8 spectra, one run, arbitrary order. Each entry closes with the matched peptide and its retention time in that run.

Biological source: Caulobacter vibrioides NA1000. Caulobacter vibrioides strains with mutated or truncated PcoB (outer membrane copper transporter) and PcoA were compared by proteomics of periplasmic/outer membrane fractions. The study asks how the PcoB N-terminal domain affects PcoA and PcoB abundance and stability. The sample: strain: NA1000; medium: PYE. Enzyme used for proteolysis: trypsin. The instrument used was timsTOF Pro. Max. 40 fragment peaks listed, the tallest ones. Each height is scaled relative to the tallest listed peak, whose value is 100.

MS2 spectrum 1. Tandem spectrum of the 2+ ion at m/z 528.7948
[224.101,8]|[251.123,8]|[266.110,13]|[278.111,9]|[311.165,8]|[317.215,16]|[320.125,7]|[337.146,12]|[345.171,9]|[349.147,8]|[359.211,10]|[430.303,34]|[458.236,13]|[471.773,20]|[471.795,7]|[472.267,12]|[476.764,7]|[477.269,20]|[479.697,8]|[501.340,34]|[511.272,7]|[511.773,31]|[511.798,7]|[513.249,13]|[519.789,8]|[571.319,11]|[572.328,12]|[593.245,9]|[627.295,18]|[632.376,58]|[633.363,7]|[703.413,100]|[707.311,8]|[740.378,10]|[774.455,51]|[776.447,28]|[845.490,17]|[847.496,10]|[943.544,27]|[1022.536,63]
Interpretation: NPAAAMALIGK
P(correct): 99%
Identified fragments: y7+ = 703.413; y6+ = 632.376; y8+ = 774.455; y5+ = 501.340; y4+ = 430.303; y10++ = 471.773; b7+ = 627.295; y9+ = 845.490; y3+ = 317.215; PAAAMA internal = 513.249; b3-NH3+ = 266.110; b4-NH3+ = 337.146; b8+ = 740.378; p-H2O++ = 519.789
RT: 33.9 min

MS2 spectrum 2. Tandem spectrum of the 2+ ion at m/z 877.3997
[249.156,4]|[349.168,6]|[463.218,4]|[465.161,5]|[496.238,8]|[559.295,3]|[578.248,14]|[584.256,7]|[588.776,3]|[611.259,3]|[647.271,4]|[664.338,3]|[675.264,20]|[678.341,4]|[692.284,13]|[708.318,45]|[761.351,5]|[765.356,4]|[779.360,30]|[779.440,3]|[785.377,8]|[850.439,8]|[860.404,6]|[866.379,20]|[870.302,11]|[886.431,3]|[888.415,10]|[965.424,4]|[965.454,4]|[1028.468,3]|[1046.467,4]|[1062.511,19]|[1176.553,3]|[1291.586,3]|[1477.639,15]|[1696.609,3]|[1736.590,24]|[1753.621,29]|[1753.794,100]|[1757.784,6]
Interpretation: LYGEDNPVSAPDFSDK
P(correct): 99%
Identified fragments: p+ = 1753.794; y6+ = 708.318; y7+ = 779.360; b6-NH3+ = 675.264; y8+ = 866.379; y10+ = 1062.511; y14+ = 1477.639; b5+ = 578.248; b6+ = 692.284; b8+ = 888.415; y4+ = 496.238; y3+ = 349.168; y7-H2O+ = 761.351; YGED internal = 465.161; a2+ = 249.156; b4+ = 463.218; y9+ = 965.454; b10+ = 1046.467; y12+ = 1291.586; y5+ = 611.259; b10-H2O+ = 1028.468; y11++ = 588.776; y11+ = 1176.553
RT: 30.3 min

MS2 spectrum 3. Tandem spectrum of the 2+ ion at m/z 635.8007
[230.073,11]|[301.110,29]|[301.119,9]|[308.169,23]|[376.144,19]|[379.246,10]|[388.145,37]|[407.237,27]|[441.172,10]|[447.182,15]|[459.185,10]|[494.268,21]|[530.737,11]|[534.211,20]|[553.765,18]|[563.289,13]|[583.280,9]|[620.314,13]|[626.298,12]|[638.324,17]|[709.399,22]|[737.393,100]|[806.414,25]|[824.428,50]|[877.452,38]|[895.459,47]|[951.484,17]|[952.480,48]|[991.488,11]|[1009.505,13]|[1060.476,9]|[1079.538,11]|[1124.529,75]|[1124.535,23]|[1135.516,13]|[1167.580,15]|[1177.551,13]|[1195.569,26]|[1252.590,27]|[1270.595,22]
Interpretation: LGHVSSGVSAGGDAG
P(correct): 99%
Identified fragments: b8+ = 737.393; b9+ = 824.428; b11+ = 952.480; b10+ = 895.459; b10-H2O+ = 877.452; y4-H2O+ = 301.110; b4+ = 407.237; b14+ = 1195.569; b9-H2O+ = 806.414; b3+ = 308.169; b13+ = 1124.535; a8+ = 709.399; p+ = 1270.595; b5+ = 494.268; y7+ = 534.211; y5+ = 376.144; b13-H2O++ = 553.765; b7+ = 638.324; y6+ = 447.182; b12+ = 1009.505; b14-H2O+ = 1177.551; b6-H2O+ = 563.289; b7-H2O+ = 620.314; b12-H2O+ = 991.488; a4+ = 379.246
RT: 17.7 min

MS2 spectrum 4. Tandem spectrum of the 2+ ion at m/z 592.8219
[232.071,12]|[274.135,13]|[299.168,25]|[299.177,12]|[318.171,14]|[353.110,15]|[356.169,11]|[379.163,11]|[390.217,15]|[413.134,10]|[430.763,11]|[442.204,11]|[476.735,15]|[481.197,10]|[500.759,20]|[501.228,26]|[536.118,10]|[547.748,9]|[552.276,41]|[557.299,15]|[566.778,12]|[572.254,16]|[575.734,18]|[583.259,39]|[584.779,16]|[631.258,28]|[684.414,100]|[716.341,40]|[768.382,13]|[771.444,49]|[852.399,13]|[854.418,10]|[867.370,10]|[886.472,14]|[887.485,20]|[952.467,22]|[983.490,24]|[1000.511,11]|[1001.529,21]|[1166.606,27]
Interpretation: ALNDSPAVNKR
P(correct): 99%
Identified fragments: y6+ = 684.414; y7+ = 771.444; b5+ = 501.228; b3+ = 299.168; y9-NH3+ = 983.490; y9++ = 500.759; y10++ = 557.299; y8+ = 886.472; b8+ = 768.382; y9+ = 1000.511
RT: 15.2 min

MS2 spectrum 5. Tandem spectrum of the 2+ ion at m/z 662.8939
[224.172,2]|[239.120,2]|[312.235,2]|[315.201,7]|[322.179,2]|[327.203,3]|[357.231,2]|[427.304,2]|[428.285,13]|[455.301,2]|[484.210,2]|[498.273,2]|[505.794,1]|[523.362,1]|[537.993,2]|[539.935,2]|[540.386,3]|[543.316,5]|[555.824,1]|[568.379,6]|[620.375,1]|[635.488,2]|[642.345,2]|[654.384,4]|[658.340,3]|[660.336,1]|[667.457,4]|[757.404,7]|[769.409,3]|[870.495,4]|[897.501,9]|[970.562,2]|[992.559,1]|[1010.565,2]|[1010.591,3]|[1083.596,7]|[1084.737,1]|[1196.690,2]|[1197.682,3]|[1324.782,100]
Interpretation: KLNVLVDDLPAK
P(correct): 99%
Identified fragments: p+ = 1324.782; y4+ = 428.285; b8+ = 897.501; y10+ = 1083.596; y7+ = 757.404; y3+ = 315.201; b5+ = 568.379; y5+ = 543.316; y8+ = 870.495; p-NH3++ = 654.384; b6+ = 667.457; y6+ = 658.340; b9+ = 1010.591; a5+ = 540.386; LNV internal = 327.203; y11+ = 1196.690; b2-H2O+ = 224.172; b4+ = 455.301; a4+ = 427.304; b9-H2O+ = 992.559; b9++ = 505.794
RT: 33.0 min

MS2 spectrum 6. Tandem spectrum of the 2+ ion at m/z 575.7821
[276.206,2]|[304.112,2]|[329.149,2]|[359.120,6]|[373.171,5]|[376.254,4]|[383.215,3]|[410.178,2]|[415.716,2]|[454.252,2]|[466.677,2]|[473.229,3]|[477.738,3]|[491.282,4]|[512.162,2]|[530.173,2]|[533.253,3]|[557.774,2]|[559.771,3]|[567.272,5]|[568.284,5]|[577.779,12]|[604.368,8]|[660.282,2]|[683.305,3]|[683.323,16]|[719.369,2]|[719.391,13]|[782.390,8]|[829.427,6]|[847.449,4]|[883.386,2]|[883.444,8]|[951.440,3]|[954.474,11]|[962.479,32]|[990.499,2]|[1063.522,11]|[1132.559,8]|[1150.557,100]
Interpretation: STDQDLDTKK
P(correct): 99%
Identified fragments: p+ = 1150.557; y8+ = 962.479; y6+ = 719.391; y9+ = 1063.522; y5+ = 604.368; DQD internal = 359.120; p-NH3++ = 567.272; y3+ = 376.254; y4+ = 491.282; y7+ = 847.449; y8-NH3++ = 473.229; y7-NH3++ = 415.716; b6+ = 660.282; b3+ = 304.112; b5-NH3+ = 530.173
RT: 12.3 min

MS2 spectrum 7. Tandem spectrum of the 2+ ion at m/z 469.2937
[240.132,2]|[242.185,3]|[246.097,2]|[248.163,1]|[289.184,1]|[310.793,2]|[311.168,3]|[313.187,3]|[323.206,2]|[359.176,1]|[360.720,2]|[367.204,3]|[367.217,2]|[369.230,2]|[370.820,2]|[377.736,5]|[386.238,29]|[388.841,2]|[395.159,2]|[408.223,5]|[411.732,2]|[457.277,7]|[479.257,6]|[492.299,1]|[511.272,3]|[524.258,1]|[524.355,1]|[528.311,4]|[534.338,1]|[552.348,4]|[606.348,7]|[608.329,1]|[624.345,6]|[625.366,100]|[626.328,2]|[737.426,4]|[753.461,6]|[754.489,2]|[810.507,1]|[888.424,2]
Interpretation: ALKPAAPAAK
P(correct): 99%
Identified fragments: y7+ = 625.366; y4+ = 386.238; y5+ = 457.277; PAAPAA internal = 479.257; y8+ = 753.461; PAAPA internal = 408.223; b6+ = 552.348; y6+ = 528.311; LK internal = 242.185; AAPA internal = 311.168; y7++ = 313.187; PAA internal = 240.132; b8++ = 360.720; b6-H2O+ = 534.338; y3+ = 289.184; y7-NH3+ = 608.329; a6+ = 524.355
RT: 15.4 min

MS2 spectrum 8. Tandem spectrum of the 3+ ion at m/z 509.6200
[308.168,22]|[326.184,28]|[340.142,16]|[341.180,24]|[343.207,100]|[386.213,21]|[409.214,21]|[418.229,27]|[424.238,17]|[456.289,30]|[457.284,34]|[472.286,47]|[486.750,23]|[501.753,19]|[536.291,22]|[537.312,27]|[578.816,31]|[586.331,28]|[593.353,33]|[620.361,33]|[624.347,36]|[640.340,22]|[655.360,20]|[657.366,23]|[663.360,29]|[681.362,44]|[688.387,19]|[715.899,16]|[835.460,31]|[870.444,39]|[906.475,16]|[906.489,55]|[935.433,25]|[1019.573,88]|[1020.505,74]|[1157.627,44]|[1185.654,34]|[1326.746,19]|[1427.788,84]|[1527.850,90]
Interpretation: VTGLHIAGQGHLPAR
P(correct): 99%
Identified fragments: y3+ = 343.207; y10+ = 1019.573; y14+ = 1427.788; y9+ = 906.489; y5+ = 593.353; y11++ = 578.816; y8+ = 835.460; y4+ = 456.289; y3-NH3+ = 326.184; y8++ = 418.229; b11++ = 536.291; y13-NH3++ = 655.360; y13+ = 1326.746
RT: 23.7 min